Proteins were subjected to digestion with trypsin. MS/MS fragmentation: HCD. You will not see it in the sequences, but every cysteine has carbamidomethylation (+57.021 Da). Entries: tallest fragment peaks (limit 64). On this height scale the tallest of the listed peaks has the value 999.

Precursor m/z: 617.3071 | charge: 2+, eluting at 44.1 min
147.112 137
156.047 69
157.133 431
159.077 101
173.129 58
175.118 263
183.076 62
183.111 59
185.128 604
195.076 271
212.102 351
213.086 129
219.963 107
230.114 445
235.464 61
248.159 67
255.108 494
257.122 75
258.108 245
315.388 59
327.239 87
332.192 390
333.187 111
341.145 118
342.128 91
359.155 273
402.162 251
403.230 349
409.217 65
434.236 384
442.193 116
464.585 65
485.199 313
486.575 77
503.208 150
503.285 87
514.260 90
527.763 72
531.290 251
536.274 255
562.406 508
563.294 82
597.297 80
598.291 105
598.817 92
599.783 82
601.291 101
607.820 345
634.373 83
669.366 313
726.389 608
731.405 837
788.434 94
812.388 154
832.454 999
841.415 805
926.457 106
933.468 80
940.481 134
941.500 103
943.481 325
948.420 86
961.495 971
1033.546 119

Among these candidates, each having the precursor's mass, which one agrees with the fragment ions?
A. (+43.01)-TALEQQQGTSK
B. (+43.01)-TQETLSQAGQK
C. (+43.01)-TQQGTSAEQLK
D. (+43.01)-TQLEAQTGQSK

B

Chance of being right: 0.99
Peak assignments:
y1	147.112
y3	332.192
y4	403.230
y5	531.290
y7	731.405
y8	832.454
y9	961.495
b3	402.162
b4	503.208
y5-NH3	514.260
y6-NH3	601.291
y9-H2O	943.481
y10-H2O^2+	536.274
b2-H2O	255.108
b4-H2O	485.199
b5-H2O	598.291
internal QE-CO	230.114
internal QAG	257.122
internal QE	258.108
internal QET-H2O	341.145
internal QET	359.155